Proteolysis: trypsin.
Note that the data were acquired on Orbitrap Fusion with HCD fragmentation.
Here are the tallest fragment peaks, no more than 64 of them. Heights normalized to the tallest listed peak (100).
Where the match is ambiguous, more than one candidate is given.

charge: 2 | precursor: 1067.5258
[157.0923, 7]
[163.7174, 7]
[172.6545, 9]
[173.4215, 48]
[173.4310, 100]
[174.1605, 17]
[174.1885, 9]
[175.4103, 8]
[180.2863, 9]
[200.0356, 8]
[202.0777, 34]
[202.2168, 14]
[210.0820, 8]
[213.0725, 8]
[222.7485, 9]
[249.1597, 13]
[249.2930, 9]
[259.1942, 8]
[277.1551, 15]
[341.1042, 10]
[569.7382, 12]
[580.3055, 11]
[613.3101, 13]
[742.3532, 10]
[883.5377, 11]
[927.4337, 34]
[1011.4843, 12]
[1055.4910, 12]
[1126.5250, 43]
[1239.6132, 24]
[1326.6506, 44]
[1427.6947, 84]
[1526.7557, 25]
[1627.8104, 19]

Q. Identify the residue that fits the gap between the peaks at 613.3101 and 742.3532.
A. The interval measures 129.0431 and matches glutamate (E), residue mass 129.0426.

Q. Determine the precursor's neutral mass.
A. Taking the proton mass 1.00728 off the m/z and then multiplying by 2 gives 2133.037 Da.

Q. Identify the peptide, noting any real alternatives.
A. YLETTVTSLAQGQEYQFR
ID confidence: 99%

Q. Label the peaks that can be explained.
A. y12 = 1427.6947, y11 = 1326.6506, y9 = 1126.5250, y7 = 927.4337, y13 = 1526.7557, y10 = 1239.6132, y14 = 1627.8104, b2 = 277.1551, a2 = 249.1597, y4 = 613.3101, y8 = 1055.4910, y5 = 742.3532

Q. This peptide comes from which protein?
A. Titin isoform X1 (ttn.2, A0A1S3PNJ9, Salmo salar), residues 21630 to 21647.